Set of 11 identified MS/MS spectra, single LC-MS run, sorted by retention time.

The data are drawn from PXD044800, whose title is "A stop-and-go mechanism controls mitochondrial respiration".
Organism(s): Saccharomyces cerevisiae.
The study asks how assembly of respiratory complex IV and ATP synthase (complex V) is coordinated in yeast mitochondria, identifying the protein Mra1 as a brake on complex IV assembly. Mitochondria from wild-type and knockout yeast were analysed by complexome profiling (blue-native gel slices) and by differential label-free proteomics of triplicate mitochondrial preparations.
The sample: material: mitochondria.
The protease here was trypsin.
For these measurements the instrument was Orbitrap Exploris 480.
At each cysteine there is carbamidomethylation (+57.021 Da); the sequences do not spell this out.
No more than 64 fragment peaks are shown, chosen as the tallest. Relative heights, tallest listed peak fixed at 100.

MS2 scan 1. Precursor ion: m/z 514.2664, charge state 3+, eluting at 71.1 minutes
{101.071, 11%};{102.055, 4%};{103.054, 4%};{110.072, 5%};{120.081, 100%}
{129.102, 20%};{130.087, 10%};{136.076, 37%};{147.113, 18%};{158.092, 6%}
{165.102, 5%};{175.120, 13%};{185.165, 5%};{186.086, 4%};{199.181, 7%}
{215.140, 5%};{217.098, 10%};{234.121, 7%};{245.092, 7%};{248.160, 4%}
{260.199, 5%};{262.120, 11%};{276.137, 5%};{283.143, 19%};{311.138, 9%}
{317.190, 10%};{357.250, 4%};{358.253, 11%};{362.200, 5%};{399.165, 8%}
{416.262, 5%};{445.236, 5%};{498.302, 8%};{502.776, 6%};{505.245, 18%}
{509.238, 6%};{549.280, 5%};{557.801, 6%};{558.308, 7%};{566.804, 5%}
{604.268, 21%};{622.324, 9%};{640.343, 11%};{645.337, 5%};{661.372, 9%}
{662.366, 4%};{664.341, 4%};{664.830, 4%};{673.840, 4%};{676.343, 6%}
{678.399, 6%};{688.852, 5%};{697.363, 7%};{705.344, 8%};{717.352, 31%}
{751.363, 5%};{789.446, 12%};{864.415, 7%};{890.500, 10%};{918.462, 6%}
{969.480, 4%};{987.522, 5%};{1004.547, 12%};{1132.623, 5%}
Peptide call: FNFQNTNTRSALK
Match probability: 0.99
Modifications: none
Explained peaks: 101.07 imm. Q, 120.08 imm. F, 129.10 y1-H2O, 130.09 y1-NH3, 147.11 y1, 234.12 a2, 245.09 b2-NH3, 260.20 y2, 262.12 b2, 502.78 y9(2+), 557.80 y10-H2O(2+), 566.80 y10(2+), 640.34 y11(2+), 688.85 b12-H2O(2+), 697.36 y12(2+), 789.45 y7, 890.50 y8, 987.52 y9-NH3, 1004.55 y9, 1132.62 y10

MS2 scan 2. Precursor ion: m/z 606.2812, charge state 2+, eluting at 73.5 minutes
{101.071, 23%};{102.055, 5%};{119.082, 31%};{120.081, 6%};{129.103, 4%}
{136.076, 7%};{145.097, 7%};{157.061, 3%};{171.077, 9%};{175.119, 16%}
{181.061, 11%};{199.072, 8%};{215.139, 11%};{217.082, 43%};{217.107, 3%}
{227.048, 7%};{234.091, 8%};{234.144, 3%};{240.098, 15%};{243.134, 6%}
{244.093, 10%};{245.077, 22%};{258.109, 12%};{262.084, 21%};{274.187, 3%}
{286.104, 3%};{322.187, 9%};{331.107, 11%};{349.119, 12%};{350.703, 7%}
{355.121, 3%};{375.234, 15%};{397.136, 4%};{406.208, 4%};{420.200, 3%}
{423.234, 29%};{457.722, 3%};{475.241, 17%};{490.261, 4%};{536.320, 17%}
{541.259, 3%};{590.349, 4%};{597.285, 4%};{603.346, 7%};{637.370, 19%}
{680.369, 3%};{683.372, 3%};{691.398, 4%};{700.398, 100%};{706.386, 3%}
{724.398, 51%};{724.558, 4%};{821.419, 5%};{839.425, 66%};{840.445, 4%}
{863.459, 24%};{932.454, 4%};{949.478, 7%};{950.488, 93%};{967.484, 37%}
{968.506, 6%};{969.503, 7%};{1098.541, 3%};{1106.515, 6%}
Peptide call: DEQDSTLTFR
Match probability: 0.99
Modifications: none
Explained peaks: 101.07 imm. Q, 102.06 imm. E, 120.08 imm. F, 175.12 y1, 217.08 a2, 245.08 b2, 322.19 y2, 355.12 b3-H2O, 406.21 y3-NH3, 423.23 y3, 475.24 y8-H2O(2+), 536.32 y4, 637.37 y5, 706.39 y6-H2O, 724.40 y6, 821.42 y7-H2O, 839.43 y7, 949.48 y8-H2O, 967.48 y8

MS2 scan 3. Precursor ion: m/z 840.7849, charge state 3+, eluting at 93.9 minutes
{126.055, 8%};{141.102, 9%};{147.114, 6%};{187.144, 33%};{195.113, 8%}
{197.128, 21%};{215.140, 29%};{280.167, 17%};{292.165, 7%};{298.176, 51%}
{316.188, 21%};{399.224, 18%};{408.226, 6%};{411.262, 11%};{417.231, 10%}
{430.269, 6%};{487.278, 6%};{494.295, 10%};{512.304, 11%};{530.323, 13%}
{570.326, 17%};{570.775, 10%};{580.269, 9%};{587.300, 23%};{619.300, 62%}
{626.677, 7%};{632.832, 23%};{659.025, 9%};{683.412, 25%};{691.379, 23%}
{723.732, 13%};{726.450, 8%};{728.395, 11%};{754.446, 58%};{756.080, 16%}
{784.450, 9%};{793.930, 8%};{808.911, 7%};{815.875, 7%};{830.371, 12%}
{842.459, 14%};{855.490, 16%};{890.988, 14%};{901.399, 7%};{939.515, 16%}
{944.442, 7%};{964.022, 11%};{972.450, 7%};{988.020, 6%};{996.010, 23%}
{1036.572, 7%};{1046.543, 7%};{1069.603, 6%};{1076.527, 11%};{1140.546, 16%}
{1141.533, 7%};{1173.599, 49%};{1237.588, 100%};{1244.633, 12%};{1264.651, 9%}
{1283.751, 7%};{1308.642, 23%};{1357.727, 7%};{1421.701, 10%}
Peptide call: GITTLTPVSTKLAPPAAASYSQAM[Oxidation]K
Match probability: 0.90
Modifications: oxidation on M24
Explained peaks: 147.11 y1, 280.17 int TPV-H2O, 298.18 int TPV, 316.19 int ITT, 408.23 int PPAAA, 411.26 int LTPV, 430.27 int STKL, 570.78 y11(2+), 580.27 y5, 587.30 y12-CH4SO(2+), 619.30 y12(2+), 830.37 y7, 901.40 y8, 972.45 y9, 1140.55 y11, 1173.60 y12-CH4SO, 1237.59 y12, 1244.63 y13-CH4SO, 1283.75 b13, 1308.64 y13, 1421.70 y14

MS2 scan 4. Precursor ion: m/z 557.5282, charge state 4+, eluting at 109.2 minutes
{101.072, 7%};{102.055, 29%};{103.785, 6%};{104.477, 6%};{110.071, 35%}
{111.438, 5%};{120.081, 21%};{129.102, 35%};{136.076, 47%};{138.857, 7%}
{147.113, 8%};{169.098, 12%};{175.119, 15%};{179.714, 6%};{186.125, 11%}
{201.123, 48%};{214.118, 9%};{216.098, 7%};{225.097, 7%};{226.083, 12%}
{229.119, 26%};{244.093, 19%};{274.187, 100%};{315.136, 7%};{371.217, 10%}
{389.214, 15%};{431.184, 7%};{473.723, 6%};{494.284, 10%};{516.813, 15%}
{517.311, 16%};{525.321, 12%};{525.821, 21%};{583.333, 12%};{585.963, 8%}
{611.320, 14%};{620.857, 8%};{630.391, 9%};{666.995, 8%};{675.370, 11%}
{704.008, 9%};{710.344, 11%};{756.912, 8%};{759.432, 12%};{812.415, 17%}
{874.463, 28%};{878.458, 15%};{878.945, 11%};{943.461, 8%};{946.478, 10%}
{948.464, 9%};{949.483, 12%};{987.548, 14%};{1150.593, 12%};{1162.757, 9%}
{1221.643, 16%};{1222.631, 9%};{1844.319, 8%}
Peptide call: VENEDQYKAYLDELKDVR
Match probability: 0.99
Modifications: none
Explained peaks: 101.07 imm. Q, 102.06 imm. E, 136.08 imm. Y, 175.12 y1, 201.12 a2, 216.10 int EN-CO, 226.08 int EN-H2O, 229.12 b2, 244.09 int EN, 274.19 y2, 371.22 y6-H2O(2+), 389.21 y3, 494.28 y8(2+), 517.31 y4, 585.96 y14(3+), 611.32 y10(2+), 630.39 y5, 667.00 y16(3+), 675.37 y11(2+), 756.91 y12(2+), 759.43 y6, 812.42 y13-NH3(2+), 874.46 y7, 878.46 y14(2+), 987.55 y8, 1150.59 y9, 1221.64 y10

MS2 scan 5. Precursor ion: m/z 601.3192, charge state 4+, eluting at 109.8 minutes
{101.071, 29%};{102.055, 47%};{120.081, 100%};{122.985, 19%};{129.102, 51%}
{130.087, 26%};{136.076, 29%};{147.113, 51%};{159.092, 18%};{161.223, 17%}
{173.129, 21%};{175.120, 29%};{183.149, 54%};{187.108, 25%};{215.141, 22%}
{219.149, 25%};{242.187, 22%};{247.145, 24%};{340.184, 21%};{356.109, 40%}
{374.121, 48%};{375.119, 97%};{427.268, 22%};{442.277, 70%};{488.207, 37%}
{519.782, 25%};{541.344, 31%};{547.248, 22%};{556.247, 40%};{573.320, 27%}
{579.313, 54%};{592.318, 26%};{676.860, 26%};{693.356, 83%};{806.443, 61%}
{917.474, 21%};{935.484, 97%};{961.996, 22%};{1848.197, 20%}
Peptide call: LKNAVQNESVSSPIELNFDAVK
Match probability: 0.90
Modifications: none
Explained peaks: 101.07 imm. Q, 102.06 imm. E, 120.08 imm. F, 129.10 y1-H2O, 130.09 y1-NH3, 147.11 y1, 242.19 b2, 427.27 b4, 573.32 y10(2+), 579.31 y5, 693.36 y6, 806.44 y7, 917.47 y8-H2O, 935.48 y8

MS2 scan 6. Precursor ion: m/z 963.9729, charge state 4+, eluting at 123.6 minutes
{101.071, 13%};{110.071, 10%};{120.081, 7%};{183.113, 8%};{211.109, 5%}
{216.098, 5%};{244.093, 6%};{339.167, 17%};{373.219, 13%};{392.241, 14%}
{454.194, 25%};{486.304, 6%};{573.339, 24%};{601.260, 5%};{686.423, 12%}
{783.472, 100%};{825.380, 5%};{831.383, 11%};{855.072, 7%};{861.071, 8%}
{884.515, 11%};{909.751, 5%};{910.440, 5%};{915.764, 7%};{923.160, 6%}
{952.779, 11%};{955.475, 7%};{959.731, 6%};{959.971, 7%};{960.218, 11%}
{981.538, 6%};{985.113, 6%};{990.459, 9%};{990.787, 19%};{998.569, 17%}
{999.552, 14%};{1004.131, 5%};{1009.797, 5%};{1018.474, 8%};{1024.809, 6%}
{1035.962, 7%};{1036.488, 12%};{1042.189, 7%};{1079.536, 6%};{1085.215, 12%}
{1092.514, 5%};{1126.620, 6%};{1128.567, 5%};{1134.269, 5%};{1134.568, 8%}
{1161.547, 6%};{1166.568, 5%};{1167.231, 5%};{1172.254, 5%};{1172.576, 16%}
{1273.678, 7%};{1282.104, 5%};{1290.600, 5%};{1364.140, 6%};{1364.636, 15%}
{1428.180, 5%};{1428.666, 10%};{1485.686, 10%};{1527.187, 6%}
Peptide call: [Gln->pyro-Glu]-QVQDFEENDHPNRVLEHLHSTAFQNTPLSLPTR
Match probability: 0.90
Modifications: cyclisation to pyroglutamate on the N-terminus
Explained peaks: 101.07 imm. Q, 110.07 imm. H, 120.08 imm. F, 183.11 a2, 211.11 b2, 216.10 int NT, 244.09 int QD, 339.17 b3, 373.22 y3, 392.24 y7(2+), 454.19 b4, 486.30 y4, 573.34 y5, 601.26 b5, 686.42 y6, 783.47 y7, 884.52 y8, 909.75 b23(3+), 959.73 precursor-NH3(4+), 981.54 y9-NH3, 990.46 b25(3+), 990.79 b25(3+)+i, 998.57 y9, 1035.96 b17(2+), 1092.51 b18(2+), 1126.62 y10, 1172.25 y30(3+), 1273.68 y11, 1282.10 b22-NH3(2+), 1290.60 b22(2+), 1364.14 b23(2+), 1364.64 b23(2+)+i, 1428.18 b24(2+), 1527.19 b26-NH3(2+)

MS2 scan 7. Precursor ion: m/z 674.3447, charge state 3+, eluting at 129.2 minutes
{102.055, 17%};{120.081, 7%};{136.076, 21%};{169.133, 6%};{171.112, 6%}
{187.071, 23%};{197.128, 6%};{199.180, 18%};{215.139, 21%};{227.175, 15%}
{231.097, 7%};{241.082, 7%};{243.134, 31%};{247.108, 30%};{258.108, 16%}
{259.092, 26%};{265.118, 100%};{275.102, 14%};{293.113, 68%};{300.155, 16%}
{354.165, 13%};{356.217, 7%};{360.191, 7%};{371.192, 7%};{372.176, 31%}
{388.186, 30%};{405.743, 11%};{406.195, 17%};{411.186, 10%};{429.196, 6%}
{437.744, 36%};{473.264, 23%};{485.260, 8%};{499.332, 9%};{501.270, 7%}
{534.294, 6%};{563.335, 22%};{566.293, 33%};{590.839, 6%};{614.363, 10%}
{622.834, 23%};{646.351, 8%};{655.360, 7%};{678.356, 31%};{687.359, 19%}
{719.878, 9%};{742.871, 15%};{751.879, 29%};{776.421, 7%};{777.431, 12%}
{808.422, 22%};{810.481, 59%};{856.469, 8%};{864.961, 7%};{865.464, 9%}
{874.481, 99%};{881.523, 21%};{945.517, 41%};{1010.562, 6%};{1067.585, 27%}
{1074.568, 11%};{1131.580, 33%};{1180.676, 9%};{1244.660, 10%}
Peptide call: EYLLEELGEAPVDLM[Oxidation]RK
Match probability: 0.99
Modifications: oxidation on M15
Explained peaks: 102.06 a1, 136.08 imm. Y, 169.13 int PV-CO, 171.11 int LG, 187.07 int GE, 197.13 int PV, 199.18 int LL-CO, 215.14 int LE-CO, 227.18 int LL, 231.10 int EE-CO, 241.08 int EE-H2O, 243.13 int LE, 258.11 int GEA, 259.09 int EE, 265.12 a2, 275.10 b2-H2O, 293.11 b2, 300.16 int ELG, 354.17 int LEE-H2O, 356.22 int LLE, 371.19 int LGEA, 372.18 int LEE, 388.19 b3-H2O, 405.74 y7-CH4SO(2+), 406.20 b3, 429.20 int EELG, 437.74 y7(2+), 473.26 y8(2+), 485.26 int LLEE, 499.33 y4-CH4SO, 501.27 b4-H2O, 534.29 y10-CH4SO(2+), 563.34 y4, 566.29 y10(2+), 590.84 y11-CH4SO(2+), 614.36 y5-CH4SO, 622.83 y11(2+), 655.36 y12-CH4SO(2+), 678.36 y5, 687.36 y12(2+), 719.88 y13-CH4SO(2+), 742.87 y13-H2O(2+), 751.88 y13(2+), 776.42 y14-CH4SO(2+), 777.43 y6, 808.42 y14(2+), 810.48 y7-CH4SO, 856.47 y7-H2O, 864.96 y15(2+), 865.46 y15(2+)+i, 874.48 y7, 881.52 y8-CH4SO, 945.52 y8, 1010.56 y9-CH4SO, 1067.59 y10-CH4SO, 1074.57 y9, 1131.58 y10, 1244.66 y11

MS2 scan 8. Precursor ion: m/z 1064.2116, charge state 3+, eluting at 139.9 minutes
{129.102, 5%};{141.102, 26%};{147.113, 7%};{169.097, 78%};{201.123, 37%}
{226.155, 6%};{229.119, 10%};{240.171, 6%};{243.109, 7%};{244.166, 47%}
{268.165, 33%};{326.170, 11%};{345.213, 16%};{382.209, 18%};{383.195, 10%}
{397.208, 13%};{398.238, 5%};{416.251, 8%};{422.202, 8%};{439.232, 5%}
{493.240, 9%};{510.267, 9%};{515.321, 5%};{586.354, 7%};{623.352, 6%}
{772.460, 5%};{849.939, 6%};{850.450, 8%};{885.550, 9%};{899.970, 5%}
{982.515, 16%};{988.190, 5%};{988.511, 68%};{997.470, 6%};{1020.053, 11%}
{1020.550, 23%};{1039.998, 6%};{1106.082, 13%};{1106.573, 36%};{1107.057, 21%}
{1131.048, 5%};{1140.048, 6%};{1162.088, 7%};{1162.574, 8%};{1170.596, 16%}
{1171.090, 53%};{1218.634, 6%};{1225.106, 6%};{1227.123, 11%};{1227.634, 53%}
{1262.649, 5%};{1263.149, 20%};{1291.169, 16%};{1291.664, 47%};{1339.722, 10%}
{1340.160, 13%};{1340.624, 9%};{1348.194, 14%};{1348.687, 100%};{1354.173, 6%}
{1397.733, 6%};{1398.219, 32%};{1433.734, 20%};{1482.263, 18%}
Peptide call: DIPAVNGAIEGDQIVYRDYTDISVAVATPK
Match probability: 0.99
Modifications: none
Explained peaks: 129.10 y1-H2O, 147.11 y1, 201.12 a2, 226.16 y2-H2O, 229.12 b2, 243.11 int NGA, 244.17 y2, 268.17 int PAV, 326.17 b3, 345.21 y3, 382.21 int PAVN, 397.21 b4, 398.24 y4-H2O, 416.25 y4, 439.23 int PAVNG, 510.27 int PAVNGA, 515.32 y5, 586.35 y6, 772.46 y8, 849.94 y15(2+), 885.55 y9, 1020.05 y18(2+), 1020.55 y18(2+)+i, 1106.08 y20(2+), 1162.09 y21-NH3(2+), 1170.60 y21(2+), 1218.63 y22-NH3(2+), 1227.12 y22(2+), 1262.65 y23(2+), 1291.17 y24(2+), 1348.19 y25(2+), 1397.73 y26(2+)

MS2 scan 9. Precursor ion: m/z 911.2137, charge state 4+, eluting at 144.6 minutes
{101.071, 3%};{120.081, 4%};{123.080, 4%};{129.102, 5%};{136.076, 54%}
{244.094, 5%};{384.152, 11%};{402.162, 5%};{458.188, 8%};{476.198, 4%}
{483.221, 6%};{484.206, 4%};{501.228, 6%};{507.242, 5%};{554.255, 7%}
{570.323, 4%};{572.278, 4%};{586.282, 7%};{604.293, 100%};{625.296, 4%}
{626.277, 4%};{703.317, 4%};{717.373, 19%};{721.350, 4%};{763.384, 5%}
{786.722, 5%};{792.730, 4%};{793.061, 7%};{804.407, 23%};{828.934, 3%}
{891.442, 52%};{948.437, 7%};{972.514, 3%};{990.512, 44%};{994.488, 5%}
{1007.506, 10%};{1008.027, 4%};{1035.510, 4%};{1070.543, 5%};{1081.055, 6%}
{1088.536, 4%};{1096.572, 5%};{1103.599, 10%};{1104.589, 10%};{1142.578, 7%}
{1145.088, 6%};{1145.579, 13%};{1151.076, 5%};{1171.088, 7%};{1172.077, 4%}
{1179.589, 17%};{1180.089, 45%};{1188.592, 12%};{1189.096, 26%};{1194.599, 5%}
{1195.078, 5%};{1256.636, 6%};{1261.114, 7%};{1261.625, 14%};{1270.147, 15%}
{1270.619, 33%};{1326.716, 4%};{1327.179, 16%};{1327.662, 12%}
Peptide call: ENSAVAAKEGLALSSNISRDFQSYIVSSLPGSTDK
Match probability: 0.99
Modifications: none
Explained peaks: 101.07 imm. Q, 120.08 imm. F, 129.10 y1-H2O, 136.08 imm. Y, 244.09 b2, 384.15 b4-H2O, 402.16 b4, 458.19 int PGSTD, 483.22 b5-H2O, 484.21 b5-NH3, 501.23 b5, 507.24 y5, 554.26 b6-H2O, 572.28 b6, 586.28 y6-H2O, 604.29 y6, 625.30 b7-H2O, 626.28 b7-NH3, 717.37 y7, 763.38 b16-NH3(2+), 792.73 b23(3+), 793.06 b23(3+)+i, 804.41 y8, 891.44 y9, 972.51 y10-H2O, 990.51 y10, 1007.51 b20(2+), 1070.54 b11, 1081.06 b21(2+), 1103.60 y11, 1104.59 y32(3+), 1142.58 y21-NH3(2+), 1145.09 b22(2+), 1151.08 y21(2+), 1179.59 b23-H2O(2+), 1180.09 b23-NH3(2+), 1188.59 b23(2+), 1189.10 b23(2+)+i, 1194.60 y22(2+), 1261.11 b24-H2O(2+), 1261.63 b24-NH3(2+), 1270.15 b24(2+)

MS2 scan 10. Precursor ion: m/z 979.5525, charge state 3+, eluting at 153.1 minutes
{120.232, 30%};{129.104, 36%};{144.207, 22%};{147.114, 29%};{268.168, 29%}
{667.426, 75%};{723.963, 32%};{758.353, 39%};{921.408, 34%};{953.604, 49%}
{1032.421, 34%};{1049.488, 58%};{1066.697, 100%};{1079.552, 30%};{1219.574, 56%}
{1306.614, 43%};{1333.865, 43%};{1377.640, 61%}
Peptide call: LIDVITKVALPIGIIASGIQYSM[Oxidation]YDVK
Match probability: 0.90
Modifications: oxidation on M23
Explained peaks: 129.10 y1-H2O, 147.11 y1, 268.17 int PIG, 667.43 b13(2+), 723.96 b14(2+), 758.35 y6, 921.41 y7, 953.60 b9, 1032.42 y8-NH3, 1049.49 y8, 1066.70 b10, 1219.57 y10, 1306.61 y11, 1333.87 b13, 1377.64 y12

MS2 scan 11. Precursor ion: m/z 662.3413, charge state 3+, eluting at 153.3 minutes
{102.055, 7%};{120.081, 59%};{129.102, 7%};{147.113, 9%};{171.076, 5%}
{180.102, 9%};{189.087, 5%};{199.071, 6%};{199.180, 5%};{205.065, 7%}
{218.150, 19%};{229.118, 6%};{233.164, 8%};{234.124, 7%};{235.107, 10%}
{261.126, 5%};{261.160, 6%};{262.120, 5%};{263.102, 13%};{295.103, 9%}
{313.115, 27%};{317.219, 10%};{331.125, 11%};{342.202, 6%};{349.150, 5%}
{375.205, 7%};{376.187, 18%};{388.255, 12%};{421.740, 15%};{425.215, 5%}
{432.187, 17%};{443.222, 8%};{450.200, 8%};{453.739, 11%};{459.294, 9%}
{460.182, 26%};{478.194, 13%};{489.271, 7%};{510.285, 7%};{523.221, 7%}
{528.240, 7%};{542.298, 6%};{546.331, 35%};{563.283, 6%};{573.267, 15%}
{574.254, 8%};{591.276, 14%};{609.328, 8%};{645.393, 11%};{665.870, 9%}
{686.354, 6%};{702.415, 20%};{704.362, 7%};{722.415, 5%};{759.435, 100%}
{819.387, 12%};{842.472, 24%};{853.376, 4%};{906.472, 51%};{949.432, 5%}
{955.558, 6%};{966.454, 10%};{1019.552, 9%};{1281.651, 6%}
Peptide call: ESNFLIDFLM[Oxidation]GGVSAAVAK
Match probability: 0.99
Modifications: oxidation on M10
Explained peaks: 102.06 a1, 120.08 imm. F, 129.10 y1-H2O, 147.11 y1, 189.09 a2, 199.07 b2-H2O, 205.07 int M[Oxidation]G, 218.15 y2, 229.12 int ID, 233.16 int FL-CO, 234.12 int NF-CO, 235.11 int DF-CO, 261.13 int LM[Oxidation], 261.16 int FL, 262.12 int NF, 263.10 int DF, 313.12 b3-H2O, 317.22 y3, 331.13 b3, 342.20 int LID, 349.15 int SNF, 375.21 int NFL, 376.19 int IDF, 388.26 y4, 421.74 y10-CH4SO(2+), 450.20 a4, 453.74 y10(2+), 459.29 y5, 460.18 b4-H2O, 478.19 b4, 489.27 int FLID, 510.29 y11(2+), 523.22 int DFLM[Oxidation], 563.28 a5, 573.27 b5-H2O, 574.25 b5-NH3, 591.28 b5, 645.39 y7, 686.35 b6-H2O, 702.42 y8, 704.36 b6, 759.44 y9, 819.39 b7, 842.47 y10-CH4SO, 906.47 y10, 949.43 b8-NH3, 955.56 y11-CH4SO, 966.45 b8, 1019.55 y11, 1281.65 y13